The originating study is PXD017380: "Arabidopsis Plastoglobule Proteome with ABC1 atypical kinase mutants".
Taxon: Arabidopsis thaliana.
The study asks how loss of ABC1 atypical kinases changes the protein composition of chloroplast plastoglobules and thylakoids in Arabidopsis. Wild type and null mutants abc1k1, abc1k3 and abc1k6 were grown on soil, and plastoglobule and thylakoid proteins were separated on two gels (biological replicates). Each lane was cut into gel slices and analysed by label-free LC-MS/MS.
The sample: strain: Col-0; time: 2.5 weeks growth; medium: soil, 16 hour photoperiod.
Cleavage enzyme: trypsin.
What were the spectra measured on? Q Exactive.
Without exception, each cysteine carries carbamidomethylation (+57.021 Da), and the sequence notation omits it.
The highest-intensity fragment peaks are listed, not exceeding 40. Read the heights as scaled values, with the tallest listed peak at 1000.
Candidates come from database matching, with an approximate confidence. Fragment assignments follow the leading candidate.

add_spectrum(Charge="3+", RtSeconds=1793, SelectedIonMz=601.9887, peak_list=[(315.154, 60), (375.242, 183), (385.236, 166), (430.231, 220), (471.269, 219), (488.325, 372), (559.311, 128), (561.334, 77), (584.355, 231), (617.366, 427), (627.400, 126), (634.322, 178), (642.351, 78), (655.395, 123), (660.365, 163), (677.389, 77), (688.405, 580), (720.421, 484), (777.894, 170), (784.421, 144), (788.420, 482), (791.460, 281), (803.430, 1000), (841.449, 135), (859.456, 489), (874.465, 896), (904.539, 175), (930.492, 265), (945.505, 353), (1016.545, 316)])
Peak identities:
375.242 → y3
488.325 → y4
617.366 → y5
688.405 → y6
803.430 → y7
874.465 → y8
945.505 → y9
1016.545 → y10
559.311 → b5
660.365 → b6
788.420 → b7
859.456 → b8
430.231 → b8++
930.492 → b9
642.351 → b6-H2O
841.449 → b8-H2O
First choice: KLTSETQAAADAELISR
Confidence in the match: 99%
PTMs: none; Monoisotopic mass: 1802.9374 Da; Precursor mass error: +3.8 ppm; Matched intensity: 71%; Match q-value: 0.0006; Neutral mass: 1802.944 Da; Cleavage: one end was not made by the enzyme; Order taken from the database: K1-E5, I15-R17